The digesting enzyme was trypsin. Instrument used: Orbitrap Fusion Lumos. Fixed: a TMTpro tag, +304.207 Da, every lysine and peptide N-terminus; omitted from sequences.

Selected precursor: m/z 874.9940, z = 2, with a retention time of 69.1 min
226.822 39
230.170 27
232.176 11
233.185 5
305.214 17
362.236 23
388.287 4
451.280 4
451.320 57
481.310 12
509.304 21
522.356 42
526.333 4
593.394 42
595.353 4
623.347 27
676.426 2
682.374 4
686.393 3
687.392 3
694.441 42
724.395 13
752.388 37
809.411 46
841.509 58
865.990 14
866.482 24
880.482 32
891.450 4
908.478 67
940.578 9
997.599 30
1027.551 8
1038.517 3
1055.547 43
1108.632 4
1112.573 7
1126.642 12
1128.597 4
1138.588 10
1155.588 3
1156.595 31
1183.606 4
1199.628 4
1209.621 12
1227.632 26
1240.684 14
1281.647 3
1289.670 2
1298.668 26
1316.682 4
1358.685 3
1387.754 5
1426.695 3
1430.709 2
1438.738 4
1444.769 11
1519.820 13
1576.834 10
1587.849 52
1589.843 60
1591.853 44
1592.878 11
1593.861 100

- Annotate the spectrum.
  {"y_1": 451.320, "y_2": 522.356, "y_3": 593.394, "y_4": 694.441, "y_5": 841.509, "y_6": 940.578, "y_7": 997.599, "y_8": 1126.642, "y_9": 1240.684, "y_10": 1387.754, "b_1": 362.236, "b_2": 509.304, "b_3": 623.347, "b_4": 752.388, "b_5": 809.411, "b_6": 908.478, "b_7": 1055.547, "b_8": 1156.595, "b_9": 1227.632, "b_10": 1298.668, "y_4-H2O": 676.426, "y_8-H2O": 1108.632, "b_6-NH3": 891.450, "b_7-NH3": 1038.517, "b_8-H2O": 1138.588, "b_9-H2O": 1209.621, "b_10-NH3": 1281.647, "a_2": 481.310, "a_3": 595.353, "a_4": 724.395, "a_6": 880.482, "a_7": 1027.551, "a_8": 1128.597, "precursor-H2O²⁺": 865.990, "precursor-NH3²⁺": 866.482, "tag ion": 305.214}

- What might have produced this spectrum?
  GFNEGVFTAAK
ID confidence: 0.99